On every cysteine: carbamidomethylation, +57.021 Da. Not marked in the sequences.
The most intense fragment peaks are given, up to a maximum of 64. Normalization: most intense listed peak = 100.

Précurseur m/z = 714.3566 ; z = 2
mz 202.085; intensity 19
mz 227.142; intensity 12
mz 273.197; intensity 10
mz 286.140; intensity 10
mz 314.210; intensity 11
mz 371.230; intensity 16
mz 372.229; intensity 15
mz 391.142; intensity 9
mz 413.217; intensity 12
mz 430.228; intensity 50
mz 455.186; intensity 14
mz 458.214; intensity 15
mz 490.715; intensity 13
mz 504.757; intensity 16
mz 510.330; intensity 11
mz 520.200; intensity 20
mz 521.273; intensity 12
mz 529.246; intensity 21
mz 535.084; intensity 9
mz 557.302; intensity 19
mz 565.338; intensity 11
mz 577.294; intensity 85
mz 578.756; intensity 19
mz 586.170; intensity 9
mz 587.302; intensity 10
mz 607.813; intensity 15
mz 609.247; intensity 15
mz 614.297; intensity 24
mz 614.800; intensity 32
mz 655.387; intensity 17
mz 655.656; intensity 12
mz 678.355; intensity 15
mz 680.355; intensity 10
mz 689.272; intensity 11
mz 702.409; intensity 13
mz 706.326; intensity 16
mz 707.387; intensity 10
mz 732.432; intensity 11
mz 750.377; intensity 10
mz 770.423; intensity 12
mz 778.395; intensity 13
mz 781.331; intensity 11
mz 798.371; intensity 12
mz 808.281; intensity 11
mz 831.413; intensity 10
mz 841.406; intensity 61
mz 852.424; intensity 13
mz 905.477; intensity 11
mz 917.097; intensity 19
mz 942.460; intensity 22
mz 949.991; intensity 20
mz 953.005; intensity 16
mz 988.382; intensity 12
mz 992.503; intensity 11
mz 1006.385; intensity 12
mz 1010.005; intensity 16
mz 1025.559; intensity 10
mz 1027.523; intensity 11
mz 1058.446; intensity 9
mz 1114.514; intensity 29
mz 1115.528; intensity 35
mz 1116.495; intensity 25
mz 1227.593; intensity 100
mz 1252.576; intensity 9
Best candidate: TVLGN(+0.98)TYTFPDAK (0.98)
Modifications: deamidation on N5
Formula: C65H98N14O22
Monoisotopic mass: 1426.6980 Da
Precursor error: +0.4 ppm
Matched intensity: 42%
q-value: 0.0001
Protein: Outer membrane protein beta-barrel domain-containing protein (Fjoh_2314, A5FHH3)
Species: Flavobacterium johnsoniae
Neutral mass: 1426.699 Da
Residues whose order the peaks leave open: T1-V2, P10-K13
Identified fragments: 286.140 internal LGN(+0.98) | 314.210 b3 | 371.230 b4 | 430.228 y4 | 529.246 y9++ | 577.294 y5 | 587.302 b6 | 614.297 y11++ | 614.800 y11++ M+1 | 678.355 y6 | 750.377 b7 | 841.406 y7 | 942.460 y8 | 1114.514 y10 | 1227.593 y11

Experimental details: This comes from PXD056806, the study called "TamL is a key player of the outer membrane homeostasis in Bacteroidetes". Organism(s): Flavobacterium johnsoniae. Conditions of this sample: medium: CYE medium. Digested with trypsin. Spectrometer: timsTOF Pro.